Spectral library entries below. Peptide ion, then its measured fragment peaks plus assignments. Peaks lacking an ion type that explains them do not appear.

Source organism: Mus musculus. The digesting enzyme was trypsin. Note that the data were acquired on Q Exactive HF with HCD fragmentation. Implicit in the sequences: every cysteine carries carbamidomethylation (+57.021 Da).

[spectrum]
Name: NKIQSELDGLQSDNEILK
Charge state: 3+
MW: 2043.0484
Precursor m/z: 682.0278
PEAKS
946.491  0.136 = y8
929.464  0.294 = y8-NH3
928.475  0.088 = b8
818.427  0.425 = y7
616.367  0.168 = y5
484.289  0.104 = b4
446.153  0.190 = int(SDNE)
373.281  0.109 = y3
356.229  0.117 = b3
286.140  0.123 = int(LDG)
260.197  0.257 = y2
243.145  0.108 = b2
226.119  0.214 = b2-NH3
147.113  0.377 = y1
130.087  0.358 = y1-NH3
129.103  1.000 = y1-H2O
Confidence in the match: firm

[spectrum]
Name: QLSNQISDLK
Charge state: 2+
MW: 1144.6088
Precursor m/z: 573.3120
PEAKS
904.476  0.375 = y8
868.418  0.415 = b8-H2O
575.341  0.343 = y5
553.275  0.318 = b5-H2O
462.257  0.635 = y4
426.198  0.208 = b4-NH3
330.141  0.212 = int(SNQ)
312.156  0.198 = b3-NH3
311.172  0.194 = b3-H2O
260.197  1.000 = y2
225.124  0.202 = b2-NH3
224.140  0.209 = b2-H2O
214.155  0.470 = a2
147.113  0.634 = y1
130.087  0.469 = y1-NH3
129.103  0.751 = y1-H2O
Confidence in the match: firm